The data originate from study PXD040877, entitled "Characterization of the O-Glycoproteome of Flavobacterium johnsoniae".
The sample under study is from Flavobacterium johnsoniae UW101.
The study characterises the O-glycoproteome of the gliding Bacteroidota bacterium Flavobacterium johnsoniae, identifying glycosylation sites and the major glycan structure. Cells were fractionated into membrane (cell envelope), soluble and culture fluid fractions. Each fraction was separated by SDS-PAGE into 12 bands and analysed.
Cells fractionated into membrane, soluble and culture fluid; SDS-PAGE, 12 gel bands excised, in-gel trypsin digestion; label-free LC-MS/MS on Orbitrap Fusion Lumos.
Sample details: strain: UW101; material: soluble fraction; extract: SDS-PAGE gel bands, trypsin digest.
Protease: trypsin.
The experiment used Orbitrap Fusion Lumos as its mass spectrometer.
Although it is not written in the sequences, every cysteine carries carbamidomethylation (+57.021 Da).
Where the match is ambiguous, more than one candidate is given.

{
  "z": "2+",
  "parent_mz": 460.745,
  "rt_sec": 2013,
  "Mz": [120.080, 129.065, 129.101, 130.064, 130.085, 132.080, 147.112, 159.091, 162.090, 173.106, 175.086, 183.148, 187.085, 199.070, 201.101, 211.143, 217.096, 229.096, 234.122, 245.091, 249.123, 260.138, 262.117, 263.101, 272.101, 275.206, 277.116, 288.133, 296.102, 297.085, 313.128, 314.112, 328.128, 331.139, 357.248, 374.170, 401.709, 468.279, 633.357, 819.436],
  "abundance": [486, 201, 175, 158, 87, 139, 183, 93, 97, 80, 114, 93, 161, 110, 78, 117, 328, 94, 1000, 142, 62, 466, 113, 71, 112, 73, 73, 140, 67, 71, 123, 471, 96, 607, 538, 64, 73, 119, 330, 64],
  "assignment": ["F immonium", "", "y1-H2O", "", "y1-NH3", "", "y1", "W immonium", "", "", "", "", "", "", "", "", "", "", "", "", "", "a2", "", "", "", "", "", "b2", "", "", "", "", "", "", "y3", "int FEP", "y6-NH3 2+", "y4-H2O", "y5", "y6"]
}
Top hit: TWFEPIK [very strong, 98%]
Mods: none
Molecular formula: C46H65N9O11
Intensity explained: 37%
Cleavages seen: 4 of 6
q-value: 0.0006
Protein: Chromosomal replication initiator protein DnaA (dnaA, A5FP28)
Protein's organism: Flavobacterium johnsoniae
Order not fixed by the main ion series: F3-E4, P5-I6